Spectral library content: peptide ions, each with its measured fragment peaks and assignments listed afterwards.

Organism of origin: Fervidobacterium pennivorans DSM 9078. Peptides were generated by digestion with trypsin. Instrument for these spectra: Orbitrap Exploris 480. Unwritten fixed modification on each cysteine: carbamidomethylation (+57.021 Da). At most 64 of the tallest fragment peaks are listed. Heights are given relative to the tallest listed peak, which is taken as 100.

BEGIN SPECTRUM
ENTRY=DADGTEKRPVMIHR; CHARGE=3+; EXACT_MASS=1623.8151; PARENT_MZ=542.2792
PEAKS
129.102 (12)
141.066 (14)
142.050 (2)
147.113 (4)
157.108 (2) <y1-H2O>
158.092 (3) <y1-NH3>
159.076 (100) <a2>
175.119 (32) <y1>
181.108 (2)
187.071 (42) <b2>
209.103 (11)
226.558 (7)
240.134 (2)
258.086 (3)
275.207 (3)
295.146 (3)
302.098 (5) <b3>
304.177 (3)
312.176 (4) <y2>
358.152 (2)
389.223 (3)
422.908 (3)
425.263 (3) <y3>
429.189 (4)
435.913 (8)
441.916 (16) <y11+++>
454.766 (7) <y7++>
468.584 (2)
474.253 (4)
479.281 (26)
480.258 (14) <y12+++>
497.933 (4)
502.335 (4)
503.936 (9) <y13+++>
507.266 (2)
507.792 (10)
510.295 (2) <y8-NH3++>
514.283 (3)
518.813 (26) <y8++>
536.279 (4) <p-H2O+++>
536.606 (6) <p-NH3+++>
556.299 (5) <y4>
575.323 (2)
583.334 (16) <y9++>
601.401 (7)
632.839 (2)
633.857 (14) <y10++>
653.372 (4)
653.859 (8) <y11-NH3++>
662.369 (66) <y11++>
687.343 (2)
697.436 (10)
700.473 (7)
702.370 (4)
710.876 (12) <y12-H2O++>
711.375 (17) <y12-NH3++>
719.882 (79) <y12++>
752.423 (18) <y6>
755.398 (5) <y13++>
755.901 (5) <y13++ isotope>
760.394 (7)
860.500 (7)
1149.620 (3)
1264.646 (4)
END SPECTRUM
Match confidence: 0.99

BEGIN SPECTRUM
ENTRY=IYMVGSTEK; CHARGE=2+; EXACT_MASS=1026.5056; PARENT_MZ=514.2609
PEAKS
120.081 (16)
129.102 (100) <y1-H2O>
131.081 (12)
132.102 (38)
136.076 (71) <Imm-Y>
143.081 (7)
147.112 (14) <y1>
155.118 (11)
157.133 (24)
159.077 (26)
169.097 (7)
173.128 (13)
175.119 (15)
185.128 (10)
186.089 (7)
186.124 (53)
215.138 (11)
226.154 (8)
226.534 (15)
226.566 (26)
233.150 (30)
240.134 (14)
249.160 (39) <a2>
257.124 (12)
257.160 (10)
258.144 (9) <y2-H2O>
272.161 (44)
277.155 (20) <b2>
311.171 (11)
312.660 (9)
314.181 (12)
321.173 (7)
328.198 (12)
329.181 (13)
348.196 (7)
356.709 (26)
367.208 (24)
377.203 (7) <y3>
384.258 (7)
385.220 (10)
402.247 (22)
424.256 (25)
442.258 (10)
470.253 (10)
483.281 (8)
495.282 (20)
496.254 (15)
506.285 (23)
521.255 (21) <y5>
527.293 (12)
620.325 (16) <y6>
641.336 (81)
698.357 (7)
712.410 (72)
740.405 (51)
751.366 (35) <y7>
769.438 (16)
797.426 (64)
825.471 (8)
854.448 (13)
870.490 (18)
880.459 (20)
898.481 (21)
914.416 (15) <y8>
END SPECTRUM
Match confidence: 0.99

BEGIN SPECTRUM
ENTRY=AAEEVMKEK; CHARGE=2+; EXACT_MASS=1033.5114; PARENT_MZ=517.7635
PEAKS
129.102 (55) <y1-H2O>
130.086 (14) <y1-NH3>
143.081 (23) <b2>
147.077 (4)
147.113 (56) <y1>
157.134 (5)
159.076 (2)
159.112 (3)
169.097 (13)
171.112 (2)
173.092 (4)
173.128 (3)
175.119 (5)
185.128 (3)
187.108 (9)
195.111 (5)
199.180 (3)
201.087 (5)
201.123 (7)
204.134 (11)
226.154 (2)
226.559 (9)
234.146 (3)
240.134 (100)
241.082 (2)
242.186 (9)
244.166 (5)
258.145 (86) <y2-H2O>
259.092 (5)
260.142 (3)
260.165 (2)
260.197 (51)
272.124 (4) <b3>
272.161 (8)
275.172 (2)
276.155 (6) <y2>
317.217 (10)
326.207 (3)
331.234 (37)
343.234 (36)
347.227 (3)
353.220 (4)
358.161 (3) <int(EEV)>
371.229 (23)
389.241 (4)
400.259 (3)
401.167 (2) <b4>
404.252 (6) <y3>
418.266 (34)
437.720 (8) <y7-H2O++>
446.728 (3) <y7++>
482.234 (5)
482.745 (3)
485.790 (2)
499.325 (18)
535.291 (9) <y4>
617.300 (2)
634.358 (8) <y5>
745.395 (3) <y6-H2O>
746.367 (2) <y6-NH3>
763.399 (12) <y6>
874.426 (3) <y7-H2O>
892.441 (12) <y7>
963.484 (2) <y8>
END SPECTRUM
Match confidence: 0.99